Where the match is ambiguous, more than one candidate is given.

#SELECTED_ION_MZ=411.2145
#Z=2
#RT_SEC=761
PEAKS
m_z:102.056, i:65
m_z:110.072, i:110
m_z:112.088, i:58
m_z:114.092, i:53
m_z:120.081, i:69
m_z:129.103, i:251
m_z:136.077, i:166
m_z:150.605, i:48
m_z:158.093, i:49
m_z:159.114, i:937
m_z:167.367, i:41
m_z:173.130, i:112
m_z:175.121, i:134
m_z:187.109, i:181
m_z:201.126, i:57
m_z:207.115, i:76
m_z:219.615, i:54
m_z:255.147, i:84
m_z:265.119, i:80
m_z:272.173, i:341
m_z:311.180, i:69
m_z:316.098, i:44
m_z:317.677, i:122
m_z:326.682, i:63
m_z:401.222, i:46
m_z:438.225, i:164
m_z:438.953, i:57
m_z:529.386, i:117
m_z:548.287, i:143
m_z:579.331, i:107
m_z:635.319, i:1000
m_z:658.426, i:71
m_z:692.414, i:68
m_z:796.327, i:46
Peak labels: y(1) +R = 175.121 | y(2) +P = 272.173 | y(3) +E = 401.222 | y(4) +F = 548.287 | y(5) +S = 635.319 | b(2) +SV = 187.109 | y(1)-NH3 = 158.093 | y(2)-NH3 = 255.147 | a(2) = 159.114 | immonium E = 102.056 | immonium R-NH3 = 112.088 | immonium F = 120.081
Peptide call: SVSFEPR, 99%
Molecular formula: C36H56N10O12; Monoisotopic mass: 820.4079 Da; Error: +7.9 ppm; Explained intensity: 61%; Species: Acididesulfobacillus acetoxydans; Order not shown by the fragments: S1-V2

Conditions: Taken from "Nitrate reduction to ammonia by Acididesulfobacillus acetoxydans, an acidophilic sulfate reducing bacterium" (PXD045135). The sample was taken from Acididesulfobacillus acetoxydans. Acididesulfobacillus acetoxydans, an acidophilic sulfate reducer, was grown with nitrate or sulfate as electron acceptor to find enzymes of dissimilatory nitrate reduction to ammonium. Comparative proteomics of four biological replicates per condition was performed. Experimental condition: strain: DSM 29876; material: cells; medium: anoxic basal medium with glycerol and yeast extract; time: mid-exponential phase; treatment: sulfate as electron acceptor (20 mM sulfate). The proteins were cleaved with trypsin. Acquired on Orbitrap Exploris 480 with HCD.